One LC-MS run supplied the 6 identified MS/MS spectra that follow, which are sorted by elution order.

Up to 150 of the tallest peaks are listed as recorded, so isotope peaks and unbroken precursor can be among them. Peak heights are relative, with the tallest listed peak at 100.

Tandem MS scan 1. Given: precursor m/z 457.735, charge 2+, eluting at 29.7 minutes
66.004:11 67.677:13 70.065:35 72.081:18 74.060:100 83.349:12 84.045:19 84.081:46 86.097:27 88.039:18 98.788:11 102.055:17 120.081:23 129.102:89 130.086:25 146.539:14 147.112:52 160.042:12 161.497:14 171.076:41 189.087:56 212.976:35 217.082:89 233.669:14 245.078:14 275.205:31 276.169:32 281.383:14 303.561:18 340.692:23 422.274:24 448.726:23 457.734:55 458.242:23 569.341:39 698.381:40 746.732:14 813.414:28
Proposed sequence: TDEFFKK - confident, 99%
Cleavages seen: 6 of 6 | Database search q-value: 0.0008
Fragment matches: 147.112 (y1 +K), 275.205 (y2 +K), 422.274 (y3 +F), 569.341 (y4 +F), 698.381 (y5 +E), 813.414 (y6 +D), 217.082 (b2 +TD), 129.102 (y1-H2O), 130.086 (y1-NH3), 340.692 (y5-H2O++), 74.060 (a1), 189.087 (a2), 448.726 (parent-H2O++), 457.734 (parent++), 245.078 (int(DE)), 276.169 (int(FK)), 84.045 (E-H2O immonium), 84.081 (K-NH3 immonium), 88.039 (D immonium), 102.055 (E immonium), 120.081 (F immonium)

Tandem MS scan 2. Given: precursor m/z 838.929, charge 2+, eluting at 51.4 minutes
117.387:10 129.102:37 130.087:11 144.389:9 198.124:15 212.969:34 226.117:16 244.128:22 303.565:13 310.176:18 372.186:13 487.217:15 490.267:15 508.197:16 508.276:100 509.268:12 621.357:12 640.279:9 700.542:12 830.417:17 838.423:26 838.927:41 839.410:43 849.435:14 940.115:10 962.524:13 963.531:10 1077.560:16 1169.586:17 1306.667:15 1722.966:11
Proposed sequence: N(deam)KQDLDINNIPTYK - probable, 90%; alternatively NKQ(deam)DLDINNIPTYK - unlikely, 5%
The peaks do not settle the modification site.
Cleavages seen: 9 of 13 | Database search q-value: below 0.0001
Fragment matches, assuming the first: 310.176 (y2 +YK), 508.276 (y4 +PT), 621.357 (y5 +I), 849.435 (y7 +NN), 962.524 (y8 +I), 1077.560 (y9 +D), 244.128 (b2 +N(deam)K), 372.186 (b3 +Q), 487.217 (b4 +D), 1169.586 (b10), 129.102 (y1-H2O), 130.087 (y1-NH3), 490.267 (y4-H2O), 226.117 (b2-H2O), 830.417 (parent-NH3++), 838.927 (parent++), 963.531 (y8 M+1)

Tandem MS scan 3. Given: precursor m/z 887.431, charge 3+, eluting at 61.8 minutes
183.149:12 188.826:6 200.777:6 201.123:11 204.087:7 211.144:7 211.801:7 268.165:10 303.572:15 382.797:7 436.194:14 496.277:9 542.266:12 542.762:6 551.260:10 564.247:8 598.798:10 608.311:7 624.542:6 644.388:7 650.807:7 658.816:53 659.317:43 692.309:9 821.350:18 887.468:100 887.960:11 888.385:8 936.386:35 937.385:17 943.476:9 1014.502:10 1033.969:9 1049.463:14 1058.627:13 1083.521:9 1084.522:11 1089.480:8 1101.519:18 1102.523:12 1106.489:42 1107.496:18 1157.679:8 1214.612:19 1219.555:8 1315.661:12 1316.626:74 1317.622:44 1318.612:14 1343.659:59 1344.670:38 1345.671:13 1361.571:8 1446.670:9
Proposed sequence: WSSTRPEVASIEPLGLDEQQC(pam)SR with an M+1 precursor - confident, 99%
Cleavages seen: 13 of 22 | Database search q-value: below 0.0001
Fragment matches: 436.194 (y3 +C(pam)SR), 564.247 (y4 +Q), 692.309 (y5 +Q), 821.350 (y6 +E), 936.386 (y7 +D), 1049.463 (y8 +L), 1106.489 (y9 +G), 1219.555 (y10 +L), 1316.626 (y11 +P), 658.816 (y11++), 943.476 (b8), 1014.502 (b9 +A), 1101.519 (b10 +S), 551.260 (b10++), 1214.612 (b11 +I), 1343.659 (b12 +E), 1089.480 (y9-NH3), 1083.521 (b10-H2O), 1084.522 (b10-NH3), 542.266 (b10-H2O++), 598.798 (b11-H2O++), 1315.661 (a12), 183.149 (int(PL-CO)), 201.123 (int(SI)), 211.144 (int(PL)), 268.165 (int(PLG)), 496.277 (int(PLGLD)), 659.317 (y11++ M+1), 937.385 (y7 M+1), 1102.523 (b10 M+1), 1107.496 (y9 M+1), 1317.622 (y11 M+1), 1344.670 (b12 M+1), 1345.671 (b12 M+2)

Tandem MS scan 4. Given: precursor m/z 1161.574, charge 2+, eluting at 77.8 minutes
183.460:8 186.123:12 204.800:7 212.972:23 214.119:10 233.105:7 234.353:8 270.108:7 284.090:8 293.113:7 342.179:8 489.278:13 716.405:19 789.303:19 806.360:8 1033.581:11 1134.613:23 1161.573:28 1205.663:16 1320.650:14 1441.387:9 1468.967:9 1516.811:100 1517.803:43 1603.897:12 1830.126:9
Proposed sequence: NVQGDYEPVDATGFININSLR - probable, 90%
Cleavages seen: 7 of 20 | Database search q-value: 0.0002
Fragment matches: 489.278 (y4), 716.405 (y6 +NI), 1033.581 (y9 +GFI), 1205.663 (y11 +AT), 1516.811 (y14 +PVD), 214.119 (b2 +NV), 342.179 (b3 +Q), 789.303 (b7-NH3), 186.123 (a2), 1161.573 (parent++), 293.113 (int(YE)), 1517.803 (y14 M+1)

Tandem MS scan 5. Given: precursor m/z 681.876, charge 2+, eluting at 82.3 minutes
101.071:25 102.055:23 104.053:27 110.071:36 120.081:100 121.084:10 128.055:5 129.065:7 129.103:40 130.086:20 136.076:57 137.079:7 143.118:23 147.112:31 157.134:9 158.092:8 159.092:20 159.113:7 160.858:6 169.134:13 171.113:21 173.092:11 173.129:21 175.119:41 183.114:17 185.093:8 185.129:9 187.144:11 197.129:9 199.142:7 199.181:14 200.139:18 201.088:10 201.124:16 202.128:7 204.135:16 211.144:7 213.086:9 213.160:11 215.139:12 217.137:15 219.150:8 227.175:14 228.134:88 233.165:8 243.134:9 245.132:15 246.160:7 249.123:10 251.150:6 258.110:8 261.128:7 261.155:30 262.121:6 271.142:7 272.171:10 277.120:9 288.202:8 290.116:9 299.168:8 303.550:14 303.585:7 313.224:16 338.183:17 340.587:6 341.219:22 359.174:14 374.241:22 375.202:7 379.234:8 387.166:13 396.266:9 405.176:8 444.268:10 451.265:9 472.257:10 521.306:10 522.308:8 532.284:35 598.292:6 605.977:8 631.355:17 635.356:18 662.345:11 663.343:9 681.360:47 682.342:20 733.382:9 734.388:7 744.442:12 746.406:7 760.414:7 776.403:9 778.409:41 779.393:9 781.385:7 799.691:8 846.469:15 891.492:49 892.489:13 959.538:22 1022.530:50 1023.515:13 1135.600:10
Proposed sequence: GGLLMLE(me)NFIGGK - probable, 90%
Cleavages seen: 10 of 12 | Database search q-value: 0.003
Fragment matches: 147.112 (y1 +K), 204.135 (y2 +G), 261.155 (y3 +G), 374.241 (y4 +I), 521.306 (y5 +F), 635.356 (y6 +N), 778.409 (y7 +E(me)), 891.492 (y8 +L), 1022.530 (y9 +M), 228.134 (b3 +GGL), 341.219 (b4 +L), 472.257 (b5 +M), 129.103 (y1-H2O), 130.086 (y1-NH3), 200.139 (a3), 313.224 (a4), 375.202 (int(NFI)), 387.166 (int(E(me)NF-H2O)), 405.176 (int(E(me)NF)), 104.053 (M immonium), 120.081 (F immonium), 121.084 (F immonium M+1), 892.489 (y8 M+1)

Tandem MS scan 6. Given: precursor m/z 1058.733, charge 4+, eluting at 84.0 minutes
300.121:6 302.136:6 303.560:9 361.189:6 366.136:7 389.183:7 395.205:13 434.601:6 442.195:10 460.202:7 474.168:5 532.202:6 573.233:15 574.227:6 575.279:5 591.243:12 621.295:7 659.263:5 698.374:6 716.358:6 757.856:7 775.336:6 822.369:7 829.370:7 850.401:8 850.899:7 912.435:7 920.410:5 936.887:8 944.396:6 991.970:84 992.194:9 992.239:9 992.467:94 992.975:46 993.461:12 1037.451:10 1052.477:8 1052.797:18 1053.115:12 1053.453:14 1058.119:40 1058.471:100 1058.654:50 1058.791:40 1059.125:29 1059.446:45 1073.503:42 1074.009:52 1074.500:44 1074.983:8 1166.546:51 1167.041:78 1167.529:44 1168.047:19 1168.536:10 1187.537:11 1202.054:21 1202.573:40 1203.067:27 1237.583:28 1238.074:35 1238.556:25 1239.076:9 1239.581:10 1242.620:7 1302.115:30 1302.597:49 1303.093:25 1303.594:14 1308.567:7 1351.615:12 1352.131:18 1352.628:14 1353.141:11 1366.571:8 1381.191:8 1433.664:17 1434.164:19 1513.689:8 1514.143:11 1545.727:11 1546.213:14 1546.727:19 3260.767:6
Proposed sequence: DVSGTMPDSYSPQYVEAAWYPWWEQQGFFRPEYGR with an M+2 precursor - probable, 90%
Cleavages seen: 15 of 34 | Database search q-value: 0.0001
Fragment matches: 395.205 (y3 +YGR), 621.295 (y5 +PE), 1513.689 (y12), 850.401 (y13++ +W), 991.970 (y15++ +PW), 1073.503 (y16++ +Y), 1166.546 (y17++ +W), 1202.054 (y18++ +A), 1237.583 (y19++ +A), 1302.115 (y20++ +E), 1351.615 (y21++ +V), 1545.727 (y24++ +PQY), 302.136 (b3 +DVS), 460.202 (b5 +GT), 591.243 (b6 +M), 442.195 (b5-H2O), 573.233 (b6-H2O), 300.121 (int(PDS)), 389.183 (int(PQY)), 850.899 (y13++ M+1), 992.467 (y15++ M+1), 992.975 (y15++ M+2), 1074.009 (y16++ M+1), 1167.041 (y17++ M+1), 1238.074 (y19++ M+1)

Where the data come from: Species of origin: Bos taurus. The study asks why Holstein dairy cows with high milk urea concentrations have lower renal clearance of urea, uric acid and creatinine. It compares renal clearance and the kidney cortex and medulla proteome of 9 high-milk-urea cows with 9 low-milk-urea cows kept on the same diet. Sample details: strain: German Holstein; material: kidney cortex and medulla; medium: total mixed ration, 15% crude protein. The enzyme used for digestion was trypsin. MS used: Q Exactive HF.